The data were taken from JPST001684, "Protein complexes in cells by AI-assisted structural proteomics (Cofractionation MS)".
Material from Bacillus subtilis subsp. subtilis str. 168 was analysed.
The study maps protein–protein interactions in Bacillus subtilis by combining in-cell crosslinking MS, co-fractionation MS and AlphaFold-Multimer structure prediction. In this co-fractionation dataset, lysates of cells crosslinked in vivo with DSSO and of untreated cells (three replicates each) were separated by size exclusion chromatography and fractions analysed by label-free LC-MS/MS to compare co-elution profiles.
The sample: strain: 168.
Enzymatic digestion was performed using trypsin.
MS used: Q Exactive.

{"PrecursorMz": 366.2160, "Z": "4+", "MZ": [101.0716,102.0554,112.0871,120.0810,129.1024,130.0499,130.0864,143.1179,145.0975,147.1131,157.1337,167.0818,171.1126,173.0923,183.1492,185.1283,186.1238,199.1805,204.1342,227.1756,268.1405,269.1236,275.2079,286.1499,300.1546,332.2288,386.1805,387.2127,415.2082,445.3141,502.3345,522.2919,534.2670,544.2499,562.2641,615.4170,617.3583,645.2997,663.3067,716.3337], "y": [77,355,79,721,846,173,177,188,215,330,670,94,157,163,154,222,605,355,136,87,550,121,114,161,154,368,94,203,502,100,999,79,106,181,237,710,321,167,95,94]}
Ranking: {"ERFETAILGLGKK": 0.99}
Calculated mass: 1460.8351 Da
Precursor mass error: -0.1 ppm
Intensity explained: 87%
Backbone bonds with an ion: 9 of 12
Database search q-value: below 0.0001
Source protein: 33 kDa chaperonin (hslO, P37565)
Position in protein: 240-252
Observed mass: 1460.835 Da
Matched peaks: [(102.0554, "a1"), (112.0871, "immonium R-NH3"), (120.0810, "immonium F"), (129.1024, "y1-H2O"), (130.0864, "y1-NH3"), (143.1179, "LG-CO internal"), (145.0975, "TA-CO internal"), (147.1131, "y1"), (157.1337, "AI-CO internal"), (171.1126, "LG internal"), (173.0923, "TA internal"), (185.1283, "AI internal"), (186.1238, "GK internal"), (199.1805, "IL-CO internal"), (227.1756, "IL internal"), (268.1405, "b2-H2O"), (269.1236, "b2-NH3"), (275.2079, "y2"), (286.1499, "b2"), (332.2288, "y3"), (415.2082, "b3-H2O"), (445.3141, "y4"), (502.3345, "y5"), (534.2670, "a4"), (544.2499, "b4-H2O"), (562.2641, "b4"), (615.4170, "y6"), (645.2997, "b5-H2O"), (663.3067, "b5"), (716.3337, "b6-H2O")]